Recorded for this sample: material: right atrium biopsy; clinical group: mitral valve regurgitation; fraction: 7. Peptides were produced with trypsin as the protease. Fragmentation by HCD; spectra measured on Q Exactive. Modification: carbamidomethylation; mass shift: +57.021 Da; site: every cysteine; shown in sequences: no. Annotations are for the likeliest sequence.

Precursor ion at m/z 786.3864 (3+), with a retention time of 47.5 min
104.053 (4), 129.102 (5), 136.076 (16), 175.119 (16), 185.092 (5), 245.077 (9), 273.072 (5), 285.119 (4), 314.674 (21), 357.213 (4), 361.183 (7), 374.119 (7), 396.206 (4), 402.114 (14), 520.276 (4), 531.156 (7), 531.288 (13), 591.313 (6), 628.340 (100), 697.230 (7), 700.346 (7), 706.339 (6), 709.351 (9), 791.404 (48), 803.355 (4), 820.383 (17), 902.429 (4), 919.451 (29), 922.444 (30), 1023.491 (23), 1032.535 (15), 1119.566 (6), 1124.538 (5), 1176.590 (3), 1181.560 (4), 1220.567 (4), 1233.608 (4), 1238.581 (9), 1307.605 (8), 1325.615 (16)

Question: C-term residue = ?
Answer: R, that is, arginine.

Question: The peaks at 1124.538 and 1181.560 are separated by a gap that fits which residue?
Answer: They sit 57.022 apart, and that matches glycine (G) (residue mass 57.021).

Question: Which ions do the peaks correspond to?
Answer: 175.119: y1 +R, 361.183: y3 +AD, 531.288: y5 +GI, 628.340: y6 +P, 314.674: y6(2+), 791.404: y7 +Y, 396.206: y7(2+), 922.444: y8 +M, 1023.491: y9 +T, 1124.538: y10 +T, 1181.560: y11 +G, 1238.581: y12 +G, 1325.615: y13 +S, 357.213: b3 +KDL, 520.276: b4 +Y, 591.313: b5 +A, 706.339: b6 +N[Deamidated], 820.383: b7 +N, 919.451: b8 +V, 1032.535: b9 +L, 1119.566: b10 +S, 1176.590: b11 +G, 1233.608: b12 +G, 1220.567: y12-H2O, 1307.605: y13-H2O, 803.355: b7-NH3, 902.429: b8-NH3, 709.351: b14-H2O(2+), 104.053: imm M, 136.076: imm Y

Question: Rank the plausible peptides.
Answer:
1) KDLYAN[Deamidated]NVLSGGTTMYPGIADR (prob. 0.95)
2) KDLYANN[Deamidated]VLSGGTTMYPGIADR (prob. 0.05)
These differ only in where the modification sits.

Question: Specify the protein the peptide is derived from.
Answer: Actin, aortic smooth muscle (ACTA2, P62736), residues 293 to 314 (not unique: other genes encoding it, 2).

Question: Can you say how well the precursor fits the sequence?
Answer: That is an error of +0.2 ppm, since the calculated m/z is 786.3862.

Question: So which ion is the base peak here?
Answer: The signal at m/z 628.340 is annotated y6: the last 6 residues (PGIADR), charge 1+.